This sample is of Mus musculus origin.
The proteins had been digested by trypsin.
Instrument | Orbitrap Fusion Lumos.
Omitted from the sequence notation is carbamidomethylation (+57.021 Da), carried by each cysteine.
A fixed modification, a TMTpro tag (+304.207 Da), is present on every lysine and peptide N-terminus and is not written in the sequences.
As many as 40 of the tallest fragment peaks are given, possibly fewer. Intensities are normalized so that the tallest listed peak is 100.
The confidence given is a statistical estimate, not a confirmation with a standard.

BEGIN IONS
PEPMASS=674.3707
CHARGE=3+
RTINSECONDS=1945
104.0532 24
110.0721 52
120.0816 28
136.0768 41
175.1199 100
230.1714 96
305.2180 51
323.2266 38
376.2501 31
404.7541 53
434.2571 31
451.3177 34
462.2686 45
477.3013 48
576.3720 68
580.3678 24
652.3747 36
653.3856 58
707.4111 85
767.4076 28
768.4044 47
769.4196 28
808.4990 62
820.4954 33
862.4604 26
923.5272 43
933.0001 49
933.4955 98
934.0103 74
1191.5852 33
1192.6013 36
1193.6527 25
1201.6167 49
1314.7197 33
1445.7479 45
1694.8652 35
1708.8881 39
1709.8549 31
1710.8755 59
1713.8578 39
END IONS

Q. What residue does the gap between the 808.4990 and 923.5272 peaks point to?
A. The separation is 115.0282, consistent with aspartate (D) at residue mass 115.0269.

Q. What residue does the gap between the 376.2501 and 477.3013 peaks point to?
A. Gap: 101.0512 | Match: threonine (T) | Residue mass: 101.0477

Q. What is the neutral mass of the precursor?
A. 2020.090 Da, which is the difference m/z − 1.00728 multiplied by 3.

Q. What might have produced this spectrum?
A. ATVMLYDDSNKR
Match probability: 99%

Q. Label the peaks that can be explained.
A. 104.05 imm M, 136.08 imm Y, 175.12 y1, 305.22 tag ion, 376.25 b1, 404.75 y4++, 462.27 y5++, 477.30 b2, 576.37 b3, 707.41 b4, 808.50 y4, 820.50 b5, 923.53 y5, 1201.62 y7, 1445.75 y9

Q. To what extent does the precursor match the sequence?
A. Theoretical m/z 674.3709; mass error -0.3 ppm.

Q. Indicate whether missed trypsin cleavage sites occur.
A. Missed after K11; count 1.